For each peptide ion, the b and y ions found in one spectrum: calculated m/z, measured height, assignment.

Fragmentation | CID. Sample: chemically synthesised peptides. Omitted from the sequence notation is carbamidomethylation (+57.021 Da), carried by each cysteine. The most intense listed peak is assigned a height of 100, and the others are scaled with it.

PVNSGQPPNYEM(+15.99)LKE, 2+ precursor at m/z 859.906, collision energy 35
<peaks>
311.171|4 = b3
398.203|2 = b4
455.225|2 = b5
536.275|3 = y4
583.283|36 = b6
665.317|2 = y5
680.336|2 = b7
761.846|7 = y13++
777.389|1 = b8
786.380|3 = b14++
811.380|4 = y14++
828.381|20 = y6
891.432|2 = b9
1039.476|6 = y8
1054.495|4 = b10
1136.529|100 = y9
1183.538|3 = b11
1264.588|2 = y10
1321.609|4 = y11
1330.573|2 = b12
1408.641|4 = y12
1443.657|4 = b13
1522.684|1 = y13
</peaks>

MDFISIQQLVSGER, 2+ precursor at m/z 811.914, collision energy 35
<peaks>
247.075|5 = b2
304.162|3 = y2
361.183|33 = y3
394.143|35 = b3
394.717|6 = y7++
448.215|90 = y4
507.227|23 = b4
547.283|52 = y5
558.804|4 = y10++
594.259|8 = b5
615.346|6 = y11++
660.367|27 = y6
688.880|37 = y12++
707.343|18 = b6
746.394|2 = y13++
788.426|40 = y7
835.402|10 = b7
916.485|69 = y8
963.460|15 = b8
1029.569|20 = y9
1076.544|21 = b9
1116.601|100 = y10
1175.613|44 = b10
1229.685|12 = y11
1262.645|19 = b11
1319.666|2 = b12
1376.753|1 = y12
1448.709|9 = b13
</peaks>

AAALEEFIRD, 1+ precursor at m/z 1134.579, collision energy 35
<peaks>
403.230|2 = y3
456.245|4 = b5
550.298|28 = y4
585.288|7 = b6
679.341|40 = y5
732.356|18 = b7
808.384|4 = y6
845.440|9 = b8
921.468|6 = y7
992.505|15 = y8
1001.541|100 = b9
1063.542|8 = y9
</peaks>

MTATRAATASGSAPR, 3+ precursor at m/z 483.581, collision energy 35
<peaks>
175.119|5 = y1
233.095|36 = b2
244.135|2 = y5++
272.172|19 = y2
287.651|14 = y6++
304.133|2 = b3
323.169|10 = y7++
343.209|31 = y3
352.181|19 = b7++
373.693|12 = y8++
402.705|21 = b8++
405.180|5 = b4
430.241|57 = y4
438.224|57 = b9++
444.730|5 = y10++
487.262|10 = y5
510.251|19 = b11++
522.781|7 = y11++
553.767|7 = b12++
561.281|5 = b5
573.305|12 = y12++
574.294|100 = y6
589.285|12 = b13++
608.823|86 = y13++
632.318|5 = b6
645.331|21 = y7
659.347|79 = y14++
703.356|19 = b7
746.379|14 = y8
804.403|14 = b8
875.440|17 = b9
</peaks>

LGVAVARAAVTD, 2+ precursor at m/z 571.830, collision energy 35
<peaks>
171.113|5 = b2
270.181|13 = b3
316.672|7 = y6++
341.218|10 = b4
369.735|10 = b8++
405.198|50 = y4
437.243|2 = y9++
440.287|8 = b5
454.787|2 = b10++
476.235|7 = y5
486.777|5 = y10++
505.311|3 = b11++
515.288|3 = y11++
667.425|13 = b7
703.373|12 = y7
738.462|100 = b8
873.479|18 = y9
972.547|3 = y10
1029.569|2 = y11
</peaks>